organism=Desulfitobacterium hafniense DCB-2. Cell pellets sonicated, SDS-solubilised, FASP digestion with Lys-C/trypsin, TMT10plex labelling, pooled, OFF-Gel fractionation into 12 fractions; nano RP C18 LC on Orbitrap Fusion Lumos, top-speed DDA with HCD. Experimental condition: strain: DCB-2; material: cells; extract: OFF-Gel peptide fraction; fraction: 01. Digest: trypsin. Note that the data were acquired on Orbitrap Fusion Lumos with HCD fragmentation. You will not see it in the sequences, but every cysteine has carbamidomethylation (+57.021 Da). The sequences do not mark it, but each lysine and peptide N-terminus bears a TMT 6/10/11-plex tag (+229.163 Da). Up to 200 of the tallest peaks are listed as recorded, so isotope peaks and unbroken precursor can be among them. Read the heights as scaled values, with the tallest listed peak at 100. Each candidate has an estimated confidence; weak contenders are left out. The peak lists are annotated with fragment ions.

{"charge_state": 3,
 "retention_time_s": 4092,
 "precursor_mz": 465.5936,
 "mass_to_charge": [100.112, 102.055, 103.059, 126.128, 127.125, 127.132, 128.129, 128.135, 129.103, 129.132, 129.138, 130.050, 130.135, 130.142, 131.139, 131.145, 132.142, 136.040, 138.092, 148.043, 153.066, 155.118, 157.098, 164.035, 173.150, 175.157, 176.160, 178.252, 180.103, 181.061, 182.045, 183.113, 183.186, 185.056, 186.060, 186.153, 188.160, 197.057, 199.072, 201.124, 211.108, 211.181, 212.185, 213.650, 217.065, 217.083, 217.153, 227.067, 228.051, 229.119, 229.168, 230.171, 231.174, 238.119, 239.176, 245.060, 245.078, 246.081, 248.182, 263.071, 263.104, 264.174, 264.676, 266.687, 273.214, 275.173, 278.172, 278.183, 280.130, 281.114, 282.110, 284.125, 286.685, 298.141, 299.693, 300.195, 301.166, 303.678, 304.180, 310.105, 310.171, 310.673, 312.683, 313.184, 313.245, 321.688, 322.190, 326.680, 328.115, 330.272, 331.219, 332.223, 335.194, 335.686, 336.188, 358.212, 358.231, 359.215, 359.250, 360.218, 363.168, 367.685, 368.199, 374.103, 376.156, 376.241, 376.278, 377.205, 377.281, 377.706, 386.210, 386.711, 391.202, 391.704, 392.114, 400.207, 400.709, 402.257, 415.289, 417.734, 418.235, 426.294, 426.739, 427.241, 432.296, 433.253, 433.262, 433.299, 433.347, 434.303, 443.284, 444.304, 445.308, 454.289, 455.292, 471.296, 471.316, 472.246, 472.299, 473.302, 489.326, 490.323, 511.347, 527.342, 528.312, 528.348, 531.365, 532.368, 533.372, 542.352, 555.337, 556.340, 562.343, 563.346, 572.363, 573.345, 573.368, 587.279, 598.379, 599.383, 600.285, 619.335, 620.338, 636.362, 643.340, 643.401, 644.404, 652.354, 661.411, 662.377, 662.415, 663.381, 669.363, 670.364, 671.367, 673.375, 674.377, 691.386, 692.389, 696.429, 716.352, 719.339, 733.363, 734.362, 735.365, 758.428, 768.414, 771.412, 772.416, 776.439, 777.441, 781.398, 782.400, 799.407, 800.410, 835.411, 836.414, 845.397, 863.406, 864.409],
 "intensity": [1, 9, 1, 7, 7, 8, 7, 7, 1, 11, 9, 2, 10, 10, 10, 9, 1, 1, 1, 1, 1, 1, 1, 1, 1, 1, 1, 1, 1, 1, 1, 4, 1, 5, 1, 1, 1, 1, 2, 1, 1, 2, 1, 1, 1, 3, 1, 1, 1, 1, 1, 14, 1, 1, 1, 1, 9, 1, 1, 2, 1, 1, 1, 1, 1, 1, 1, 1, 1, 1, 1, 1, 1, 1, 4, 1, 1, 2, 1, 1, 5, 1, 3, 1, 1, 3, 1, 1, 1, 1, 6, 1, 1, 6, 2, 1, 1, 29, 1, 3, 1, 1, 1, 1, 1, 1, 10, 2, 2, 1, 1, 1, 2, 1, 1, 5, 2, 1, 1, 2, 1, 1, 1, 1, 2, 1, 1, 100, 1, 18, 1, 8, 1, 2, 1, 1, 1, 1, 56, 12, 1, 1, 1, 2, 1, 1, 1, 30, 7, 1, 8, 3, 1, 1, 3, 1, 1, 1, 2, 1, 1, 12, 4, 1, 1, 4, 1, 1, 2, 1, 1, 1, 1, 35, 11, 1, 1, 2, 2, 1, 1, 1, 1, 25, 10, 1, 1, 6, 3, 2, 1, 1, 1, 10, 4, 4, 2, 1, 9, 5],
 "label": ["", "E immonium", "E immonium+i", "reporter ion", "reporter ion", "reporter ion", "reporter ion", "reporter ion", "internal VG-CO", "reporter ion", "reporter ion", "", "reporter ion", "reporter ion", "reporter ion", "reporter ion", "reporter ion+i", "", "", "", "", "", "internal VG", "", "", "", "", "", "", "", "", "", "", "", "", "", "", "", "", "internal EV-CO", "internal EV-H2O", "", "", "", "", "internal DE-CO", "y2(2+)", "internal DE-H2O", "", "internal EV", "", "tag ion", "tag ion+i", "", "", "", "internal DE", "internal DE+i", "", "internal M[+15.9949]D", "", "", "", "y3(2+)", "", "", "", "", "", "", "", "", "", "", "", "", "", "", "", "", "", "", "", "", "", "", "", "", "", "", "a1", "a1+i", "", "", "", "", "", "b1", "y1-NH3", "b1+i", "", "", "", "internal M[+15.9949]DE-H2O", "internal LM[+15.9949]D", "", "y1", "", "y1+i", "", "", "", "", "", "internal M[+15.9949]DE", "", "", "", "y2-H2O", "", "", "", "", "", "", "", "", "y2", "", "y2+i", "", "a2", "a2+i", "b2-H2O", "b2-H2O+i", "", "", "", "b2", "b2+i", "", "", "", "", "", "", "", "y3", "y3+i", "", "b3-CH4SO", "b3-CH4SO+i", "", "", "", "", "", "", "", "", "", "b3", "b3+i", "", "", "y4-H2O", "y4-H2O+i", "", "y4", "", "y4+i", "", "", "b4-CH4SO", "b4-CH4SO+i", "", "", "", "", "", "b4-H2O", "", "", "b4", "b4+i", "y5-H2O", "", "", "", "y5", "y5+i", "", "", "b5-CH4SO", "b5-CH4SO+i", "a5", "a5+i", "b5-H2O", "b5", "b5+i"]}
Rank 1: ELM[+15.9949]DEVGK
Confidence in the match: secure, 99%
Modified residues: oxidation on M3; Chemical formula: C54[13C]8H105N11[15N]2O20S; Theoretical neutral mass: 1393.7529 Da; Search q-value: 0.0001; Source protein: Arginine--tRNA ligase (argS, B8FZ89); Location: 398-405; Taxon: Desulfitobacterium hafniense; Measured neutral mass: 1393.759 Da; Order not shown by the fragments: none